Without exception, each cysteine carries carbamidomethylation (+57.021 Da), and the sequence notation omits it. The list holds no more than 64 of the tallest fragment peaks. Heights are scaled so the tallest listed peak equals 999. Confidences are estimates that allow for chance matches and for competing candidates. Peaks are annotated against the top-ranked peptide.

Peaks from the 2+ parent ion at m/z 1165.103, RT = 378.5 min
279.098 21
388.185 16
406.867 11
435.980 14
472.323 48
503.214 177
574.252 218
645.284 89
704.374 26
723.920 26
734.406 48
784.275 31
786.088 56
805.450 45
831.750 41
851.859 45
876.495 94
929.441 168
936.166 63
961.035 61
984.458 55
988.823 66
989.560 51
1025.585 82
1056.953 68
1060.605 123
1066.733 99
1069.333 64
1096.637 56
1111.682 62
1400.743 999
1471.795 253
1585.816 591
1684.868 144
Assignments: y4+ = 472.323, y6+ = 734.406, y7+ = 805.450, y8+ = 876.495, y9+ = 989.560, y10+ = 1060.605, y13+ = 1400.743, y14+ = 1471.795, y15+ = 1585.816, b3+ = 388.185, b4+ = 503.214, b5+ = 574.252, b6+ = 645.284, b9+ = 929.441, int(YD) = 279.098
Peptide call: (pyro)-QLYDAAVNAPQDAIAAFDAILR (firm, 99%)
Bond coverage: 13 of 21
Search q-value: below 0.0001
Protein: DNA helicase (BN1205_070150, A0A125YPL0)
Taxon: Toxoplasma gondii

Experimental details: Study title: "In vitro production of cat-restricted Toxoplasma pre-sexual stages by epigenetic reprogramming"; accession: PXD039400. Species in the dataset: Homo sapiens and Toxoplasma gondii RH. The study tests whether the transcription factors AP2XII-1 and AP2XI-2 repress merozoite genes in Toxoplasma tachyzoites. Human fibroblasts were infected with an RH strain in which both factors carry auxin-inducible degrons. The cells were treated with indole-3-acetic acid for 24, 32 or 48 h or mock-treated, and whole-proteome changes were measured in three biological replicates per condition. The sample: strain: RH AP2XII-1 mAID / AP2XI-2 mAID; material: infected human foreskin fibroblast cells; genotype: AP2XII-1 and AP2XI-2 conditional double knockdown (auxin-inducible degron); treatment: indole-3-acetic acid (AP2 depletion); time: 48 h; medium: DMEM with 10% fetal bovine serum. The proteins underwent trypsin digestion. MS instrument: Q Exactive HF.